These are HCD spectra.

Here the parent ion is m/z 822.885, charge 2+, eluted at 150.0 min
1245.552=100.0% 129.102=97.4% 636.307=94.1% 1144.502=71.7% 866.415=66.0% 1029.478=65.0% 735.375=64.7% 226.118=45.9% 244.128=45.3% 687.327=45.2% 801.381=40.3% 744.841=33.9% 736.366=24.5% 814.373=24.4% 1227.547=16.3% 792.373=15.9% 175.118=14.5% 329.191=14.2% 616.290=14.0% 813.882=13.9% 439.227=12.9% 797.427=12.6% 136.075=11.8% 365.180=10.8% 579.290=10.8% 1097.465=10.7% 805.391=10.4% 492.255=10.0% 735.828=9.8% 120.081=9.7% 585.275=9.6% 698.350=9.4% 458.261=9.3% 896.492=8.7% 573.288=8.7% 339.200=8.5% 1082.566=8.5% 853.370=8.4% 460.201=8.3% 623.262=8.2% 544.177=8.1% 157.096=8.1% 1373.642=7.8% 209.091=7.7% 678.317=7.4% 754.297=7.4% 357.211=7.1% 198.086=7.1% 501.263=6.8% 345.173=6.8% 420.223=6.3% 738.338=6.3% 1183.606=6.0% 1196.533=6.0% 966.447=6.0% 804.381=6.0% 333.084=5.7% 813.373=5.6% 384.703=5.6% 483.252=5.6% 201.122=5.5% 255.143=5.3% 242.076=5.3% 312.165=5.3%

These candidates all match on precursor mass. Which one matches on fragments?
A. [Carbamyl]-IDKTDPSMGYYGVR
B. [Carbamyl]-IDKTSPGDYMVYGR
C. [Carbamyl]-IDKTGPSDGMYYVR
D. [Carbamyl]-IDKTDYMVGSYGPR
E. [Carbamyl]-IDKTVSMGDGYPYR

Candidate D. Number of matched b and y ions: 11 for A, 9 for B, 9 for C, 17 for D and 9 for E.

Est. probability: 0.99
Fragment annotation:
129.10,a1
136.08,immonium Y
157.10,b1
175.12,y1
244.13,a2
255.14,y2-NH3
312.17,y3-NH3
329.19,y3
345.17,DKT internal
460.20,DKTD internal
483.25,b4-H2O
492.26,y4
501.26,b4
579.29,y5
616.29,b5
636.31,y6
678.32,y12-H2O^2+
687.33,y12^2+
735.38,y7
735.83,b13^2+
744.84,y13^2+
813.88,precursor-H2O^2+
814.37,precursor-NH3^2+
866.42,y8
1029.48,y9
1144.50,y10
1227.55,y11-H2O
1245.55,y11
1373.64,y12